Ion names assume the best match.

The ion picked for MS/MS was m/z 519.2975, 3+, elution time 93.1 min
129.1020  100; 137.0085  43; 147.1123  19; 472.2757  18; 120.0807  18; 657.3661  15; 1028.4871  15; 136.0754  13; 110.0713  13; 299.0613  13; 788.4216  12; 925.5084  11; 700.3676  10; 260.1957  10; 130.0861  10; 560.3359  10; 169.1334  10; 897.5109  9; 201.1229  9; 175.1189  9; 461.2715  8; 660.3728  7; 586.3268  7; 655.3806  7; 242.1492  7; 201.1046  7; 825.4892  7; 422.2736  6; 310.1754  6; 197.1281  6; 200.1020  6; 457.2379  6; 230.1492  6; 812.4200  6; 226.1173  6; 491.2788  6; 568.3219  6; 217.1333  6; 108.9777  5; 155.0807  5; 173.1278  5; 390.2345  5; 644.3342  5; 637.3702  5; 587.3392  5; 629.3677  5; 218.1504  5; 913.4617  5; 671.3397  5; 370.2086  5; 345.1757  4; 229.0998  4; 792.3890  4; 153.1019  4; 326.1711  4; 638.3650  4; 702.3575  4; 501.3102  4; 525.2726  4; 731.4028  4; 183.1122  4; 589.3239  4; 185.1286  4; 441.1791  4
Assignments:
* 218.15 = y2 +KA
* 390.23 = y4 +TA
* 461.27 = y5 +A
* 589.32 = y6 +Q
* 660.37 = y7 +A
* 731.40 = y8 +A
* 788.42 = y9 +G
* 242.15 = b2 +IQ
* 370.21 = b3 +Q
* 655.38 = b6 +LTA
* 825.49 = b8 +LG
* 201.12 = y2-17
* 637.37 = b6-18
Suggested sequence: IQQLTALGAAQATAKA (high, 90%)
Modifications: none; Error: -1.5 ppm; Intensity explained: 14%; Bonds covered: 10 of 15; Observed mass: 1554.871 Da

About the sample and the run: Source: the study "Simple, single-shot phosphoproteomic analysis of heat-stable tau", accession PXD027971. The study's record names Macaca mulatta and Rattus norvegicus. Proteins were cut into peptides with trypsin. The experiment used Q Exactive as its mass spectrometer.